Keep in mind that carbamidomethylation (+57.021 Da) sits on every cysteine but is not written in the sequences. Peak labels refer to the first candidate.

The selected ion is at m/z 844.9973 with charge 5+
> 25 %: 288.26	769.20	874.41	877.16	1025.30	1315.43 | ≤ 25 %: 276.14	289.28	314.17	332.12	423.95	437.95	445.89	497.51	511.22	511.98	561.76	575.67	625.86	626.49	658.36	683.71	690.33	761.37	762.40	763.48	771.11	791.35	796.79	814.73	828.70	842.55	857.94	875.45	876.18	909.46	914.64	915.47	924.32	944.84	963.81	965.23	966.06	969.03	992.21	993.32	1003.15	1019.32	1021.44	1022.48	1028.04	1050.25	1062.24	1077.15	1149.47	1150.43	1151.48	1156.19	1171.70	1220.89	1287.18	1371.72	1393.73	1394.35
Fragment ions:
* 288.26 = y2
* 791.35 = y6
* 625.86 = y10^2
* 992.21 = y16^2
* 1077.15 = y18^2
* 1156.19 = y20^2
* 857.94 = y22^3
* 877.16 = y23^3
* 963.81 = y25^3
* 690.33 = b5
* 761.37 = b6
* 874.41 = b7
* 437.95 = b7^2
* 1021.44 = b8
* 511.22 = b8^2
* 1149.47 = b9
* 575.67 = b9^2
* 276.14 = a2
* 914.64 = y24^3 or y15-18^2
* 875.45 = b7 M+1
* 1022.48 = b8 M+1
* 1150.43 = b9 M+1
Suggested sequence: FRCPEALFQPSFLGMESAGIHETSYN[+0.9840]SIMKCDIDIR
Certainty: 0.85
Error: +0.6 ppm
Matched intensity: 44%
Bond coverage: 14 of 35
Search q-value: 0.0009
Precursor neutral mass: 4219.950 Da

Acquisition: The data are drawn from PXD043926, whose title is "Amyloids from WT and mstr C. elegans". In terms of species, the sample is from Caenorhabditis elegans. Conditions of this sample: strain: N2; genotype: wild type; material: whole worms; time: young adult; extract: amyloid enrichment (water-recovered, NaCl-precipitated insoluble fraction). Proteins were digested with trypsin. Instrument and fragmentation method: Orbitrap Fusion Lumos, HCD. Fragment m/z values are accurate only to about 0.5.